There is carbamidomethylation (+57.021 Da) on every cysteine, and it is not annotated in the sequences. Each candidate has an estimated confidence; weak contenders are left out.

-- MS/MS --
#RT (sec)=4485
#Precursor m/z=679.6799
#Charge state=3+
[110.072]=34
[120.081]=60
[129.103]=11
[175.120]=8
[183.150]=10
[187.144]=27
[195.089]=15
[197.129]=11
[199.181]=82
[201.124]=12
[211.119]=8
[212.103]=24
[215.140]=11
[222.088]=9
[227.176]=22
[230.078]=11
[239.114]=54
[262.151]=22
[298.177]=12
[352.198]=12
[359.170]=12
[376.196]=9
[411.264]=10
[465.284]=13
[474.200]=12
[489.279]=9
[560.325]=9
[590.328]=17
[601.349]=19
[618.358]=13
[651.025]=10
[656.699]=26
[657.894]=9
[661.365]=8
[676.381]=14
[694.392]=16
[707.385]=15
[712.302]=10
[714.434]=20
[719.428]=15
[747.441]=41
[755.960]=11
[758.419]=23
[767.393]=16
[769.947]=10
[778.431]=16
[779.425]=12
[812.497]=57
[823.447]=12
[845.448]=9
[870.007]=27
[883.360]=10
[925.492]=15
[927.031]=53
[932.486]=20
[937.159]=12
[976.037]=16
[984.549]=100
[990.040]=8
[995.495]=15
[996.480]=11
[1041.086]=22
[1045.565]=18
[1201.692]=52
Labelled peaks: Imm-H (110.072), Imm-F (120.081), y1-H2O (129.103), a2 (183.150), b3 (298.177), b4 (411.264), y4 (560.325), y5 (707.385), y6 (778.431), y7 (925.492)
Proposed peptide: LPSLINMNNDFAFHLYK
Certainty: 90%
Modified residues: none; Formula: C95H141N23O25S; Monoisotopic mass: 2036.0190 Da; Share of listed intensity explained: 15%; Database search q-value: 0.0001; Observed mass: 2036.018 Da; Order not shown by the fragments: L1-S3, I5-D10, H14-K17

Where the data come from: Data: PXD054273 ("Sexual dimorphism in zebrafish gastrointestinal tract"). Organism: Danio rerio. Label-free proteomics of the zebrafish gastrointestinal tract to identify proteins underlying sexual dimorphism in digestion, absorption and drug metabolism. Conditions of this sample: material: gastrointestinal tract. The peptides result from digestion with trypsin. The measurements used Q Exactive HF as the mass spectrometer and HCD for fragmentation.